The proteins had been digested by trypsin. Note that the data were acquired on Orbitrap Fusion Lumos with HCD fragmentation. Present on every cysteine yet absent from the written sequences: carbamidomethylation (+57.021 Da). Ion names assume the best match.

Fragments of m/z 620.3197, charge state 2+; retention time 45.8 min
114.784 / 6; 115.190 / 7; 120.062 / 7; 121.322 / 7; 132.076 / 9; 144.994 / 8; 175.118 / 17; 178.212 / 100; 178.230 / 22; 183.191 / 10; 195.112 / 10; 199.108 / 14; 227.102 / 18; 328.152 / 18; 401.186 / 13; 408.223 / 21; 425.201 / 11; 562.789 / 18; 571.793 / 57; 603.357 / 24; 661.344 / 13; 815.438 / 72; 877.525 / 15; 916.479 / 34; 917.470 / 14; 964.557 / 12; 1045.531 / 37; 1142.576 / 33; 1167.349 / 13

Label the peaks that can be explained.
* 175.118 = y_1
* 603.357 = y_4
* 815.438 = y_6
* 408.223 = y_6++
* 916.479 = y_7
* 1045.531 = y_8
* 1142.576 = y_9
* 571.793 = y_9++
* 195.112 = b_2
* 425.201 = b_4
* 562.789 = y_9-H2O++
* 199.108 = internal-TP
* 227.102 = internal-PE
* 328.152 = internal-PET

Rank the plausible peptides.
  PPETPDSK[+114.0429]VR (prob. 99%)

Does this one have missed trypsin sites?
No missed sites.